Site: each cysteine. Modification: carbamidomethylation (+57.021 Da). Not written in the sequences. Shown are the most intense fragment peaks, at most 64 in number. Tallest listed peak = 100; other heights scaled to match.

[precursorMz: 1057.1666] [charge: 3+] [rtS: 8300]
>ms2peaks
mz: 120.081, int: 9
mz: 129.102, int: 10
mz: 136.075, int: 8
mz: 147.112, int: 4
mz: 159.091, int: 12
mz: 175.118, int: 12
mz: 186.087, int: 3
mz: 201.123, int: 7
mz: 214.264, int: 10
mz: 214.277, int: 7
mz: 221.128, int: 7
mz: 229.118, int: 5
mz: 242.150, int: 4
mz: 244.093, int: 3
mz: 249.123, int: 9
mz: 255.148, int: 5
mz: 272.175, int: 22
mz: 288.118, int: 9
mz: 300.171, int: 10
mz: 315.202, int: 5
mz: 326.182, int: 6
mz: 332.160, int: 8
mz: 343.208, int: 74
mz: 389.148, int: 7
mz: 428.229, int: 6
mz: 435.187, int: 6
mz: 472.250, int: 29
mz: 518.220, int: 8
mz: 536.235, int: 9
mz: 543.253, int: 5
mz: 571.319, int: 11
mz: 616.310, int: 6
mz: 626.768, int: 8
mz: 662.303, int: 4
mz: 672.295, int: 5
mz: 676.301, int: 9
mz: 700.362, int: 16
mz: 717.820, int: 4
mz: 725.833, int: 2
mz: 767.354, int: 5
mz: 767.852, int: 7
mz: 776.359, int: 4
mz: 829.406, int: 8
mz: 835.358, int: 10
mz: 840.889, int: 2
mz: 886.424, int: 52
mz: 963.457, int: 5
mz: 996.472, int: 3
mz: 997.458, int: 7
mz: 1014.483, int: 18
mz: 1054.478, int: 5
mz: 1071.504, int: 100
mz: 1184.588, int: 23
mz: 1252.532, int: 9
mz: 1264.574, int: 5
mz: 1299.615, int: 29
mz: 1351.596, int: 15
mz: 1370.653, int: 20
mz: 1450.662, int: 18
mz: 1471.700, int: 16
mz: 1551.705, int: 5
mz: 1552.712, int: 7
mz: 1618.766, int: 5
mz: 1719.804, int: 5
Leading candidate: WLQDEYKCEVVTFTADLGQGEEVEPAR, 0.80; alternatively WLQDEYKCEVVTFTADIGQGEEVEPAR, 0.20
The sequence fits with Ile and with Leu.
Precursor neutral mass: 3168.478 Da
Assigned peaks (top candidate): 175.12 y1 | 343.21 y3 | 472.25 y4 | 571.32 y5 | 700.36 y6 | 829.41 y7 | 886.42 y8 | 1014.48 y9 | 1071.50 y10 | 1184.59 y11 | 1299.62 y12 | 1370.65 y13 | 1471.70 y14 | 1618.77 y15 | 1719.80 y16 | 300.17 b2 | 428.23 b3 | 543.25 b4 | 672.30 b5 | 835.36 b6 | 963.46 b7 | 1252.53 b9 | 626.77 b9++ | 1351.60 b10 | 676.30 b10++ | 1450.66 b11 | 725.83 b11++ | 1551.71 b12 | 776.36 b12++ | 326.18 y3-NH3 | 996.47 y9-H2O | 997.46 y9-NH3 | 1054.48 y10-NH3 | 767.35 b12-H2O++ | 767.85 b12-NH3++ | 840.89 b13-H2O++ | 272.18 a2 | 186.09 GQ internal | 201.12 VT internal | 221.13 TF-CO internal | 229.12 EV internal | 242.15 LQ internal | 244.09 QD internal | 249.12 TF internal | 288.12 TAD internal | 389.15 CEV internal | 435.19 FTAD internal | 536.24 DEYK internal | 120.08 imm. F | 136.08 imm. Y | 159.09 imm. W | 1552.71 b12 iso1

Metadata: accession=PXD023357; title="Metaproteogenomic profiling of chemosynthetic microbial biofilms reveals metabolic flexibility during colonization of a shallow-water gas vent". Conditions of this sample: organism: microbial mat metagenome (Epsilon- and Gammaproteobacteria); material: filamentous microbial biofilm; setting: shallow-water marine gas vent, about 3 m depth; extract: total protein, Laemmli buffer and urea, in-gel trypsin digest; method: label-free nanoLC-MS/MS, C18, Q Exactive HF, data-dependent acquisition. The proteins underwent trypsin digestion.